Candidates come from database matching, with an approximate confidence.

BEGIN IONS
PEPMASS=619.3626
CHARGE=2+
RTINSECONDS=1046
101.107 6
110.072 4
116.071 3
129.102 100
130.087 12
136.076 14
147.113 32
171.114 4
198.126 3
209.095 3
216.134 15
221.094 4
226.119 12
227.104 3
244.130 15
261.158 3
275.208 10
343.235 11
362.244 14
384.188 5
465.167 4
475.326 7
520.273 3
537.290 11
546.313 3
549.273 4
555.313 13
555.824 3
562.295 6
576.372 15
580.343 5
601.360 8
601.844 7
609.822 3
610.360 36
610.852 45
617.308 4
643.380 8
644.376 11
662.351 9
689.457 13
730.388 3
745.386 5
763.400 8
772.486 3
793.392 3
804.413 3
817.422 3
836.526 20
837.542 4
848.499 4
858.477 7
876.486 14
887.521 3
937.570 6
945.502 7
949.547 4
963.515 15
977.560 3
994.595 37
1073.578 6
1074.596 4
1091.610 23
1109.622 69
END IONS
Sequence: KDGTFLTLSKK
Certainty: 0.99
Alternative assignments: none in contention
Modifications: none | Error: +2.3 ppm | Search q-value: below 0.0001 | Protein: Small ribosomal subunit protein uS2 (rpsB, F0RC28) | Precursor neutral mass: 1236.711 Da | Order taken from the database: none
Peaks accounted for: 101.11 is a1, 129.10 is y1-H2O, 130.09 is y1-NH3, 147.11 is y1, 216.13 is a2, 226.12 is b2-H2O, 227.10 is b2-NH3, 244.13 is b2, 261.16 is internal-FL, 275.21 is y2, 362.24 is y3, 384.19 is b4-H2O, 475.33 is y4, 546.31 is b10 2+, 549.27 is b5, 555.31 is y10 2+, 576.37 is y5, 610.36 is parent-H2O 2+, 610.85 is parent-NH3 2+, 662.35 is b6, 689.46 is y6, 745.39 is b7-H2O, 763.40 is b7, 836.53 is y7, 858.48 is b8-H2O, 876.49 is b8, 937.57 is y8, 945.50 is b9-H2O, 963.52 is b9, 977.56 is y9-NH3, 994.60 is y9, 1091.61 is b10, 1109.62 is y10

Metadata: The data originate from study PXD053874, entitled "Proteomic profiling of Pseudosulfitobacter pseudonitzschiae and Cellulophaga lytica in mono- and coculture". Species in the dataset: Cellulophaga lytica and Pseudosulfitobacter pseudonitzschiae. Recorded for this sample: material: cells from agar colonies; medium: RMAR agar (1.2% agar). Proteolysis: trypsin. Precursors were fragmented using HCD; instrument: Orbitrap Exploris 480.